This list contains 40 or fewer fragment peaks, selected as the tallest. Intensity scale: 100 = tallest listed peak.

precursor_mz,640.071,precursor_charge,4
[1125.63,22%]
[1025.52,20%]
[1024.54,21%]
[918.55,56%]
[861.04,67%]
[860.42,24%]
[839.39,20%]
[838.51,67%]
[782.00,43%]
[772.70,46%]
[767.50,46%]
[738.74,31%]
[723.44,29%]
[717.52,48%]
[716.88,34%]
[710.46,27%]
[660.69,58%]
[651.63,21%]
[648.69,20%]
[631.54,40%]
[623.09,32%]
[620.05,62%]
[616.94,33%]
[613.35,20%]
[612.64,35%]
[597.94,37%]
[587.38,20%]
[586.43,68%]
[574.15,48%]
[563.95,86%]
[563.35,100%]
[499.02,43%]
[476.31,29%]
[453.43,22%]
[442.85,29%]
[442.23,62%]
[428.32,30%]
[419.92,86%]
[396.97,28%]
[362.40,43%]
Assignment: [TMT6plex]-DAGLHC[Carbamidomethyl]LELGHTGEAGPHAMVR [secure, 99%]
Calculated monoisotopic mass: 2556.2529 Da
Bond coverage: 13 of 21
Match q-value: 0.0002
Protein match: Phosphoribosylformylglycinamidine synthase (PFAS, O15067)
Protein's organism: Homo sapiens
Fragment assignments:
[1125.63,22%] [y11 or b8]
[1025.52,20%] [unassigned]
[1024.54,21%] [y10]
[918.55,56%] [unassigned]
[861.04,67%] [unassigned]
[860.42,24%] [b14(2+)]
[839.39,20%] [y8 13C]
[838.51,67%] [y8]
[782.00,43%] [unassigned]
[772.70,46%] [unassigned]
[767.50,46%] [y7]
[738.74,31%] [y21(3+)]
[723.44,29%] [b5]
[717.52,48%] [unassigned]
[716.88,34%] [y14(2+) or b11(2+)]
[710.46,27%] [y6]
[660.69,58%] [y13(2+)]
[651.63,21%] [y13-18(2+)]
[648.69,20%] [b10(2+)]
[631.54,40%] [unassigned]
[623.09,32%] [unassigned]
[620.05,62%] [b9(2+)]
[616.94,33%] [b16(3+)]
[613.35,20%] [y5]
[612.64,35%] [y17(3+)]
[597.94,37%] [b15(3+)]
[587.38,20%] [b4 13C]
[586.43,68%] [b4]
[574.15,48%] [b14(3+)]
[563.95,86%] [unassigned]
[563.35,100%] [y11(2+) or b8(2+)]
[499.02,43%] [b7(2+)]
[476.31,29%] [y4]
[453.43,22%] [unassigned]
[442.85,29%] [unassigned]
[442.23,62%] [b6(2+)]
[428.32,30%] [unassigned]
[419.92,86%] [y8(2+)]
[396.97,28%] [unassigned]
[362.40,43%] [b5(2+)]

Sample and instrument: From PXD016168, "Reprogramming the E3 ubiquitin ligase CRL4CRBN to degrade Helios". The sample comes from Homo sapiens. The sample: run type: fraction series; strain: Jurkat; material: cells; health: T-cell acute lymphoblastic leukemia cell line; time: 4 hours; tmt channels: vehicle (DMSO) x3, ALV1 1 µM, ALV2 1 µM; fraction: 23. Digestion protease: trypsin. Instrument = Orbitrap Fusion Lumos; fragmentation = CID. The fragment scans are low resolution (about ±0.5 m/z).